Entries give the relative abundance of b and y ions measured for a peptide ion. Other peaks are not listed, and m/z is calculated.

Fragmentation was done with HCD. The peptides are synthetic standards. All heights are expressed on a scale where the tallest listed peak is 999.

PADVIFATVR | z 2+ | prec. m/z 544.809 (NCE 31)
169.097;541 (b2)
175.119;161 (y1)
274.187;35 (y2)
284.124;999 (b3)
353.716;8 (y6++)
375.235;53 (y3)
383.193;643 (b4)
446.272;254 (y4)
460.764;19 (y8++)
496.277;80 (b5)
496.282;80 (y9++)
593.341;877 (y5)
643.345;22 (b6)
706.425;952 (y6)
714.382;2 (b7)
805.493;372 (y7)
815.430;1 (b8)
914.498;3 (b9)
920.520;892 (y8)
991.557;515 (y9)

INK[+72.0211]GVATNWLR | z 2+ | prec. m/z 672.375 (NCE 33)
175.119;154 (y1)
228.134;111 (b2)
288.203;58 (y2)
428.250;181 (b3)
474.282;41 (y3)
485.272;29 (b4)
558.812;60 (y9++)
584.340;16 (b5)
588.325;85 (y4)
615.833;14 (y10++)
689.373;200 (y5)
760.410;696 (y6)
859.478;225 (y7)
916.500;999 (y8)
1116.616;384 (y9)
1230.659;81 (y10)

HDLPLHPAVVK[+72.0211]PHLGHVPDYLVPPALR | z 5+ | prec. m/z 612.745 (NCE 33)
175.119;77 (y1)
228.650;37 (y4++)
253.093;86 (b2)
277.176;321 (y5++)
357.190;94 (b6++)
359.240;13 (y3)
366.177;69 (b3)
441.235;52 (b8++)
456.293;224 (y4)
490.769;52 (b9++)
505.281;19 (b13+++)
540.303;15 (b10++)
553.346;999 (y5)
576.314;79 (b5)
607.669;122 (b16+++)
640.362;70 (b11++)
640.692;176 (b17+++)
652.414;119 (y6)
711.385;324 (b19+++)
713.373;101 (b6)
757.417;48 (b13++)
765.498;31 (y7)
765.739;142 (b20+++)
813.959;17 (b14++)
842.470;24 (y15++)
911.000;76 (b16++)
928.561;21 (y8)
960.534;183 (b17++)
1066.574;49 (b19++)
1148.105;37 (b20++)

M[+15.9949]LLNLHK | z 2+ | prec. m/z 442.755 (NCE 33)
147.113;440 (y1)
261.127;326 (b2)
284.172;782 (y2)
312.695;63 (y5++)
369.237;28 (y6++)
374.211;163 (b3)
397.256;227 (y3)
488.254;79 (b4)
511.299;456 (y4)
601.338;181 (b5)
624.383;999 (y5)
737.467;273 (y6)
738.397;30 (b6)